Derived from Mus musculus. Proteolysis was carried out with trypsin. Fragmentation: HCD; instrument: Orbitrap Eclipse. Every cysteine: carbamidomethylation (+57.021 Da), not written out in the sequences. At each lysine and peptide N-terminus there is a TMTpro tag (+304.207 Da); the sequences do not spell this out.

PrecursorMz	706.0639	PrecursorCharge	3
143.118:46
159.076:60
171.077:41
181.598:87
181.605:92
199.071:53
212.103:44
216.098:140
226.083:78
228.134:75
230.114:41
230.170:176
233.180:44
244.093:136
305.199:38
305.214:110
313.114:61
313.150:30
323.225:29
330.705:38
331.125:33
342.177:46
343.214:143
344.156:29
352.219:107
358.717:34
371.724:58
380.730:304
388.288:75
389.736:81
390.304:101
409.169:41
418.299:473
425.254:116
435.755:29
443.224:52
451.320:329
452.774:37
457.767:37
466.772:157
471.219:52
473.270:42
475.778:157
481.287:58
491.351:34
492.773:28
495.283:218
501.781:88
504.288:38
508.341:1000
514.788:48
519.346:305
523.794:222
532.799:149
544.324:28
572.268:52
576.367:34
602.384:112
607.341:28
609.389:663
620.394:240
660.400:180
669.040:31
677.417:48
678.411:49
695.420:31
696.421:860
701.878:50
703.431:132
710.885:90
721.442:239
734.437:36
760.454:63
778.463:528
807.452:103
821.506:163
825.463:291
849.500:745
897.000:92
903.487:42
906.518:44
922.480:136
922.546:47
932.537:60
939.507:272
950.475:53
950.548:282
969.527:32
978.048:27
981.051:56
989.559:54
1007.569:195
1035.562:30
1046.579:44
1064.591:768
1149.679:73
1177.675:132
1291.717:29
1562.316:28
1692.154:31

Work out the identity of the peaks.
{"y1 +K": 451.320, "y2 +G": 508.341, "y3 +T": 609.389, "y3^2": 305.199, "y4 +S": 696.421, "y5 +E": 825.463, "y6 +N": 939.507, "b1 +I": 418.299, "b2 +T": 519.346, "b3 +T": 620.394, "b4 +T": 721.442, "b5 +G": 778.463, "b6 +A": 849.500, "b7 +T": 950.548, "b8 +G": 1007.569, "b9 +G": 1064.591, "b10 +L": 1177.675, "b11 +N": 1291.717, "y4-H2O": 678.411, "y5-H2O": 807.452, "y6-NH3": 922.480, "y7-NH3": 1035.562, "b3-H2O": 602.384, "b4-H2O": 703.431, "b5-H2O": 760.454, "b7-H2O": 932.537, "b8-H2O": 989.559, "b9-H2O": 1046.579, "a1": 390.304, "a2": 491.351, "a6": 821.506, "a10": 1149.679, "internal-TG": 159.076, "internal-TGA-H2O": 212.103, "internal-TGG": 216.098, "internal-NE-H2O": 226.083, "internal-LN": 228.134, "internal-TGA": 230.114, "internal-NE": 244.093, "internal-NES-H2O": 313.114, "internal-NES": 331.125, "internal-GGLN": 342.177, "whole tag": 305.214}

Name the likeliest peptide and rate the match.
1. ITTTGATGGLNESTGK	high, 99%

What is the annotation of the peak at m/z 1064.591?
The identity of the m/z 1064.591 peak is b9: the first 9 residues (ITTTGATGG), charge 1+.